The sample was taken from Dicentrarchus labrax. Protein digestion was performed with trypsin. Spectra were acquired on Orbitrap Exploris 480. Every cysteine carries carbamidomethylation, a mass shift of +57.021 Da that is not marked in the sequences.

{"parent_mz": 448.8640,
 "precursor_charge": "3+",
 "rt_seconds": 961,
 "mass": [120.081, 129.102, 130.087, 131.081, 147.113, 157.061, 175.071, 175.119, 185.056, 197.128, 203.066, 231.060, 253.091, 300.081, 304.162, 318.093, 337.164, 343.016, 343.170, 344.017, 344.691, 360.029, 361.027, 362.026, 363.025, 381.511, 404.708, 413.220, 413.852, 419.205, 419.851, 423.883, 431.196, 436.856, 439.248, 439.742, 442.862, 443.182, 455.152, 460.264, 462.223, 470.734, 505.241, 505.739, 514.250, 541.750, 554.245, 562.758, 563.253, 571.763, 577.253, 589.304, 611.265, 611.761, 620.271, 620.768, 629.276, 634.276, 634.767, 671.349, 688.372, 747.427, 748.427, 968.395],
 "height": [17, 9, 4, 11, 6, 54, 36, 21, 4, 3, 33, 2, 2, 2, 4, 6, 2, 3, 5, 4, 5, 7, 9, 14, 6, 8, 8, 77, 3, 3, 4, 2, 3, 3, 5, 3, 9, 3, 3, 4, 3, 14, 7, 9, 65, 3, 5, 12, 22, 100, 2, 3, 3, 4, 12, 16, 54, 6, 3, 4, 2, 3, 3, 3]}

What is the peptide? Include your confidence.
SDDSDHVERER, probability 0.99

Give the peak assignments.
| m/z | ion |
|---|---|
| 175.071 | a2 |
| 175.119 | y1 |
| 185.056 | b2-H2O |
| 203.066 | b2 |
| 231.060 | DD internal |
| 253.091 | DH internal |
| 300.081 | b3-H2O |
| 304.162 | y2 |
| 318.093 | b3 |
| 343.170 | y8+++ |
| 344.691 | y5++ |
| 381.511 | y9+++ |
| 404.708 | y6-NH3++ |
| 413.220 | y6++ |
| 419.851 | y10+++ |
| 442.862 | precursor-H2O+++ |
| 455.152 | DSDH internal |
| 460.264 | y3 |
| 462.223 | y7-NH3++ |
| 470.734 | y7++ |
| 505.241 | y8-H2O++ |
| 505.739 | y8-NH3++ |
| 514.250 | y8++ |
| 562.758 | y9-H2O++ |
| 563.253 | y9-NH3++ |
| 571.763 | y9++ |
| 589.304 | y4 |
| 620.271 | y10-H2O++ |
| 620.768 | y10-NH3++ |
| 629.276 | y10++ |
| 671.349 | y5-NH3 |
| 688.372 | y5 |